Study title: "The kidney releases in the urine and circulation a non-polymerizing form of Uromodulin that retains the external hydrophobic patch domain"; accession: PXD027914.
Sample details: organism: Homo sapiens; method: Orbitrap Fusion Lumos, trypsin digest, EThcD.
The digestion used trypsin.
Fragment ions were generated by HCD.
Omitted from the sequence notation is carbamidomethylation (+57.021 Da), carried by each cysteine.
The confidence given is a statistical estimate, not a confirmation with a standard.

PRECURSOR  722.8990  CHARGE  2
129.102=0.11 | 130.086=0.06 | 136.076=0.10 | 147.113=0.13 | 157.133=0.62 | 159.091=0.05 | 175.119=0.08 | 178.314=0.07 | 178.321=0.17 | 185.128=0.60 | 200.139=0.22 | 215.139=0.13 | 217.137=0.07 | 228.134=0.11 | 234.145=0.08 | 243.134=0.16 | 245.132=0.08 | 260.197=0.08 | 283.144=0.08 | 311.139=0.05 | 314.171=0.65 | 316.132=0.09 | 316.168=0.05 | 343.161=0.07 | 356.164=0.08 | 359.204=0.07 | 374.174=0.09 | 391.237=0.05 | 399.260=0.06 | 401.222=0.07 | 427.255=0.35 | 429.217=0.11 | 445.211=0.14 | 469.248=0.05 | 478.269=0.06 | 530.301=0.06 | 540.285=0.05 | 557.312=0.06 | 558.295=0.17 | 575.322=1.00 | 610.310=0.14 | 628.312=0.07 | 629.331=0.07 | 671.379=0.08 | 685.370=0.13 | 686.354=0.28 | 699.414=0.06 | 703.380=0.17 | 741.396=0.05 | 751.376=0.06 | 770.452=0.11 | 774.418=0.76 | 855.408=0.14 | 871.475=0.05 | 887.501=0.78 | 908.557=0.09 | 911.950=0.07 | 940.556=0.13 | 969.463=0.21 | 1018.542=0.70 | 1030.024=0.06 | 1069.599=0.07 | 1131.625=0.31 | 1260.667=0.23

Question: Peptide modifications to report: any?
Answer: Negative.

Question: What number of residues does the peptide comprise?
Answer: The peptide is 13 residues long.

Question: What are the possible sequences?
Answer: AIELMLAQPSMIK
Estimated probability: 99%

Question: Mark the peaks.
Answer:
147.113	y1
260.197	y2
391.237	y3
478.269	y4
575.322	y5
703.380	y6
774.418	y7
887.501	y8
1018.542	y9
1131.625	y10
1260.667	y11
185.128	b2
314.171	b3
427.255	b4
558.295	b5
671.379	b6
129.102	y1-H2O
130.086	y1-NH3
557.312	y5-H2O
685.370	y6-H2O
686.354	y6-NH3
540.285	b5-H2O
157.133	a2
399.260	a4
530.301	a5
215.139	int. IE-CO
217.137	int. LM-CO
243.134	int. IE
245.132	int. LM
316.132	int. PSM
316.168	int. MLA
356.164	int. ELM-H2O
374.174	int. ELM
429.217	int. PSMI

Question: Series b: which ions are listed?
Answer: b2, b3, b4, b5 and b6.

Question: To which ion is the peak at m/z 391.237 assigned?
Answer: The annotation at m/z 391.237 is y3, which stands for the last 3 residues (MIK), charge 1+.

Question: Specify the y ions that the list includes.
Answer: y1, y2, y3, y4, y5, y6, y7, y8, y9, y10 and y11.

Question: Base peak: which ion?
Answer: For m/z 575.322, the assignment is y5: the last 5 residues (PSMIK), charge 1+.